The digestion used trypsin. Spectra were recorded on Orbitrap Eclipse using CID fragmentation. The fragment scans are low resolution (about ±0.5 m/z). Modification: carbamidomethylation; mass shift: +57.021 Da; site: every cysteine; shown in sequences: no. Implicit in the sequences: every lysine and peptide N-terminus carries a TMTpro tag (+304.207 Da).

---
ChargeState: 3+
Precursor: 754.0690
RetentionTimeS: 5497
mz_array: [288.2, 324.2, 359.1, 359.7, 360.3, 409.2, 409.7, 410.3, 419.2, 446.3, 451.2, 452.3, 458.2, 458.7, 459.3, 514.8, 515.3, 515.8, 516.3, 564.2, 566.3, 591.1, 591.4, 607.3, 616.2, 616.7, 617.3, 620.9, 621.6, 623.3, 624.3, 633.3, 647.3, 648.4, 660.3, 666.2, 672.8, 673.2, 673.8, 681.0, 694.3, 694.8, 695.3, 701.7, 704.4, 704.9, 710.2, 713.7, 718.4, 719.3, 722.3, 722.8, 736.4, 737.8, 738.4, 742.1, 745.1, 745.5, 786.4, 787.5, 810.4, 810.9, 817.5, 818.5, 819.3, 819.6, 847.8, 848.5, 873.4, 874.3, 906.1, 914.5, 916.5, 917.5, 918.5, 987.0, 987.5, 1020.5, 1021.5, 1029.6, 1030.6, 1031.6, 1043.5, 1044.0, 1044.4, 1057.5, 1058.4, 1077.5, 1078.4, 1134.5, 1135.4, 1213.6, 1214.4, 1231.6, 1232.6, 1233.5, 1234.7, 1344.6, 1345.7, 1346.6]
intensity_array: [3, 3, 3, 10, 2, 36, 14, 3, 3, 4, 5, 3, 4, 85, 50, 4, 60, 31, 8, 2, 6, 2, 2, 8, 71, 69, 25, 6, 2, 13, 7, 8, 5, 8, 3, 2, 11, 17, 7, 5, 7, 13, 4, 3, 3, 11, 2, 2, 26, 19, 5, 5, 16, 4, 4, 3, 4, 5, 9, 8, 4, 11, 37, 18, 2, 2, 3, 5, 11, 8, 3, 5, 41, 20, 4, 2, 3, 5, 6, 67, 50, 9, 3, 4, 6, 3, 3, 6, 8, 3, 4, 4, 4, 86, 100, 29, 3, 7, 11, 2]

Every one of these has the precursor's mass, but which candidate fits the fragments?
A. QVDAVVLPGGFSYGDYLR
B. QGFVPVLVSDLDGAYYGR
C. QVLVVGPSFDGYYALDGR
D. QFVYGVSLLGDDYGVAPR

A, that is, QVDAVVLPGGFSYGDYLR.

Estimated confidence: 0.99
Peak assignments: y(2) = 288.2, y(3) = 451.2, y(4) = 566.3, y(5) = 623.3, y(6) = 786.4, y(7) = 873.4, y(8) = 1020.5, y(9) = 1077.5, y(10) = 1134.5, y(11) = 1231.6, y(11)^2+ = 616.2, y(12) = 1344.6, y(12)^2+ = 673.2, y(17)^2+ = 914.5, b(3) = 647.3, b(4) = 718.4, b(5) = 817.5, b(5)^2+ = 409.2, b(6) = 916.5, b(6)^2+ = 458.7, b(7) = 1029.6, b(10)^2+ = 620.9, b(11)^2+ = 694.8, b(16)^2+ = 987.0, b(17)^2+ = 1043.5, y(11)-H2O = 1213.6, b(2)-NH3 or b(7)^2+ = 515.3, y(5) 13C = 624.3, b(5) 13C = 818.5, y(7) 13C = 874.3, b(6) 13C = 917.5, b(7) 13C = 1030.6